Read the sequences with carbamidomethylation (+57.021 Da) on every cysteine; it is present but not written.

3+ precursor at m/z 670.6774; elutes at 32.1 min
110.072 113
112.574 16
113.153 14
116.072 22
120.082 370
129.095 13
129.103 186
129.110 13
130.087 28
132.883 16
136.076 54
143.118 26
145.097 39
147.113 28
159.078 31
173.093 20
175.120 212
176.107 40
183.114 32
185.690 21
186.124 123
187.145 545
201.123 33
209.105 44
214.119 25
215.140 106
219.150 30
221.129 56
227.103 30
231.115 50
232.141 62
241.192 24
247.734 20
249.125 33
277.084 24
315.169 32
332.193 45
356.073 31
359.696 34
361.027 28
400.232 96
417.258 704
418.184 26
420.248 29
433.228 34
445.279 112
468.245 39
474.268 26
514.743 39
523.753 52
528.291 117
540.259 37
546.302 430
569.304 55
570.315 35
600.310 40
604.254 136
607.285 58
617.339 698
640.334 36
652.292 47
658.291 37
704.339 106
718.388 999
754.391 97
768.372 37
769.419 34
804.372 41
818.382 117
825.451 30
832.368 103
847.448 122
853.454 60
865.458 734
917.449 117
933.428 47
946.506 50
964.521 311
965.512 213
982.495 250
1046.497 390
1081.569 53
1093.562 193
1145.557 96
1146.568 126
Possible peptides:
#1 TIGRM[+15.9949]ENVEVFTAEGKGR - very strong
Chemical formula: C84H140N26O29S
Theoretical neutral mass: 2009.0000 Da
Mass error: +5.1 ppm
Backbone bonds with an ion: 12 of 17
Source protein: Histone-lysine N-methyltransferase SMYD1 (SMYD1, Q8NB12)
Position in protein: 2-19
Organism: Homo sapiens
Measured neutral mass: 2009.010 Da
Order taken from the database: T1-I2, G3-E6, G15-K16
Peak labels:
- y7, 718.39
- y8, 865.46
- y4, 417.26
- y6, 617.34
- a2, 187.15
- y5, 546.30
- b9, 1046.50
- imm(F), 120.08
- y9, 964.52
- b9-CH4SO, 982.50
- y1, 175.12
- y10, 1093.56
- b10 iso1, 1146.57
- int. GK, 186.12
- y8-H2O, 847.45
- b7, 818.38
- y5-H2O, 528.29
- b8, 917.45
- b2, 215.14
- b6, 704.34
- b7-CH4SO, 754.39
- y4-NH3, 400.23
- b10, 1145.56
- y2, 232.14
- b8-CH4SO, 853.45
- int. FT-CO, 221.13
- b10-CH4SO, 1081.57
- b9++, 523.75
- int. FT-H2O, 231.12
- y9-H2O, 946.51
- y6-NH3, 600.31
- b9-H2O++, 514.74
- int. TA-CO, 145.10
- y7++, 359.70
- y8++, 433.23
- int. FT, 249.13
- int. EGK, 315.17
- int. NV, 214.12
- int. M[+15.9949]E, 277.08
- int. TA, 173.09

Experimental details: Sampled organism(s): Homo sapiens. The proteins underwent trypsin digestion. Peptides were fragmented with HCD.